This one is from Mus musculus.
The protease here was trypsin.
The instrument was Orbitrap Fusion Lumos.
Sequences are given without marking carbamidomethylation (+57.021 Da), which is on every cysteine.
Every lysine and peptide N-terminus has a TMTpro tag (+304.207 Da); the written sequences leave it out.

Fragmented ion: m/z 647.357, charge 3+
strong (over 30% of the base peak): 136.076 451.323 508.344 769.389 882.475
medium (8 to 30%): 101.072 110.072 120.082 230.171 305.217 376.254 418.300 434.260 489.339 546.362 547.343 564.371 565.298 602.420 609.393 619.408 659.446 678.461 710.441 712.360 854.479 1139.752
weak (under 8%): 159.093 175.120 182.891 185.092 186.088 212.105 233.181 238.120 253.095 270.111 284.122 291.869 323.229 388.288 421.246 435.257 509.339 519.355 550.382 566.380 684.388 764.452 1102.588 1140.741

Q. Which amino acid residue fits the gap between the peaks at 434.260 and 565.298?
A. Difference 131.038, in line with methionine (M) (residue mass 131.040).

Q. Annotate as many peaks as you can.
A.
| m/z | ion |
|---|---|
| 451.323 | y(1) |
| 508.344 | y(2) |
| 609.393 | y(3) |
| 710.441 | y(4) |
| 434.260 | b(1) |
| 565.298 | b(2) |
| 712.360 | b(3) |
| 769.389 | b(4) |
| 882.475 | b(5) |
| 854.479 | a(5) |
| 186.088 | int(GQ) |
| 101.072 | immonium Q |
| 120.082 | immonium F |
| 136.076 | immonium Y |
| 305.217 | whole tag |

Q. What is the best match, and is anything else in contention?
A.
1. EMFGLYGQTTGK | near certain, 99%

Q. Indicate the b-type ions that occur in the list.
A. b1, b2, b3, b4 and b5.